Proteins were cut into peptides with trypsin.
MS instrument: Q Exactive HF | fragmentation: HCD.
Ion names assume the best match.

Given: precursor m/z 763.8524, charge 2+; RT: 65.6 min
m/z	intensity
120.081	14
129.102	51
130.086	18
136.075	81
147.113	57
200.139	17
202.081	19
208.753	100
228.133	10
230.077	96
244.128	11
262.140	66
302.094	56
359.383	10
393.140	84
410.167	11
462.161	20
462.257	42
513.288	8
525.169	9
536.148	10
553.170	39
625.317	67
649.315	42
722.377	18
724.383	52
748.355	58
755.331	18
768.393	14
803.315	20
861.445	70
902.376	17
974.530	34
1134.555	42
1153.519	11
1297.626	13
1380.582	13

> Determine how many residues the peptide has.
The peptide has 12 residues.

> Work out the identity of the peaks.
129.102,y1-H2O
130.086,y1-NH3
136.075,imm Y
147.113,y1
202.081,a2
230.077,b2
244.128,y2-H2O
262.140,y2
393.140,b3
462.257,y4
536.148,b4-NH3
553.170,b4
625.317,y5
649.315,y10(2+)
724.383,y6
755.331,parent-NH3(2+)
803.315,b6
861.445,y7
902.376,b7
974.530,y8
1134.555,y9
1297.626,y10
1380.582,b11

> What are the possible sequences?
NDYC(cam)IHVYSLDK 99%

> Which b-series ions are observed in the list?
b2, b3, b4, b6, b7 and b11.

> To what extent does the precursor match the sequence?
We calculate m/z 763.8508, so the error is +2.0 ppm.

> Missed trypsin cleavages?
No, none.